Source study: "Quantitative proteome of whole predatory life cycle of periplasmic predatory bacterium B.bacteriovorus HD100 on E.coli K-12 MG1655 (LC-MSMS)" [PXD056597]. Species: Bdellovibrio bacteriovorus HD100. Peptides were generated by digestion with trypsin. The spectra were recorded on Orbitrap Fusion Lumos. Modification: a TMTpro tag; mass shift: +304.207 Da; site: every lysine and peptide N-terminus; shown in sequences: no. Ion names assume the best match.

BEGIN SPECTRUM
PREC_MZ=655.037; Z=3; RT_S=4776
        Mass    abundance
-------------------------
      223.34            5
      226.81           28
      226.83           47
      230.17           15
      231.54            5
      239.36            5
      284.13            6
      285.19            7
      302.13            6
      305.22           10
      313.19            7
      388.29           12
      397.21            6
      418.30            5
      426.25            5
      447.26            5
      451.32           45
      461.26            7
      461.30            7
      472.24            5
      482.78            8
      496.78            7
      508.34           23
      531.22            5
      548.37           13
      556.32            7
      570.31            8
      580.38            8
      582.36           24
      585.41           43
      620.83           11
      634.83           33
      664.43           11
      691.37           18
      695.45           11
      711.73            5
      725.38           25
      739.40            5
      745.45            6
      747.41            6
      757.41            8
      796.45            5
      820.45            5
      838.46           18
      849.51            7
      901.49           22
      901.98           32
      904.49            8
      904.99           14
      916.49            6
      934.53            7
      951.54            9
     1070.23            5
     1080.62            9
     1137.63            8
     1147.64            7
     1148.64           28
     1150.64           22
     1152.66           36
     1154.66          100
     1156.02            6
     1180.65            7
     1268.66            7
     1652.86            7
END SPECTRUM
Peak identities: 451.32 -> y1, 582.36 -> y2, 695.45 -> y3, 461.26 -> b5++, 496.78 -> b6++, 570.31 -> b7++, 1268.66 -> b8, 634.83 -> b8++, 691.37 -> b9++, 904.49 -> b5-NH3, 305.22 -> tag ion
Peptide call: RDPTFAFELMK
Probability correct: 99%
Mods: only the fixed ones | Formula: C78[13C]14H145N17[15N]4O23S | Matched intensity: 20% | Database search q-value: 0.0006 | Source protein: Probable cyclic nucleotide binding protein (Bd3208, Q6MIF1) | Location: 135-145 | Taxon: Bdellovibrio bacteriovorus | Stretches of unproven order: R1-F5
Probably co-isolated: AAYDLLALR (2+), giving 585.41 -> y5, 725.38 -> b4, 838.46 -> b5, 934.53 -> y8, 951.54 -> b6